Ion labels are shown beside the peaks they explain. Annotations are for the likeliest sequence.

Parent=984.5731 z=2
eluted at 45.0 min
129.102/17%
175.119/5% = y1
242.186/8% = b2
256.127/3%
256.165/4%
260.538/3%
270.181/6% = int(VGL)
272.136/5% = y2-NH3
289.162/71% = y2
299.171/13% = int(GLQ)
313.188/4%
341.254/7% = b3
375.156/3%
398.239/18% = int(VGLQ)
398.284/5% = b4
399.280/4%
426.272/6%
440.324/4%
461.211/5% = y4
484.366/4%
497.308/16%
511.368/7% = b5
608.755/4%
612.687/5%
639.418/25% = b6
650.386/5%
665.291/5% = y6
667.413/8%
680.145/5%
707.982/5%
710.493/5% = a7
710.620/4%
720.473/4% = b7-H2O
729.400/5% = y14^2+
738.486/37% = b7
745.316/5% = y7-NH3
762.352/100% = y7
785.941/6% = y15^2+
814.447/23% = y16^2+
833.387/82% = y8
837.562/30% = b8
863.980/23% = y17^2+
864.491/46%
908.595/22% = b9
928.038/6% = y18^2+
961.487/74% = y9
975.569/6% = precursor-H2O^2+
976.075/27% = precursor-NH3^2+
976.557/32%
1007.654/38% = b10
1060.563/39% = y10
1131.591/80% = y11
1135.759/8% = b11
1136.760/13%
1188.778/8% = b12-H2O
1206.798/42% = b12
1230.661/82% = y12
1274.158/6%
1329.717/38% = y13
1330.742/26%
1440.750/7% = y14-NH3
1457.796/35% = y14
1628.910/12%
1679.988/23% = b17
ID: LKVGLQVVAVKAPGFGDNR
Certainty: secure
Close rivals: none
Mods: none
Elemental formula: C89H150N26O24
Precursor error: +0.0 ppm
From protein: 60 kDa heat shock protein, mitochondrial (HSPD1, P10809)
Location: 291-309
Species: Homo sapiens
Order not fixed by the main ion series: G14-F15, G16-D17

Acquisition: Source organism: Homo sapiens. Digestion protease: trypsin. For these spectra the fragmentation method was HCD.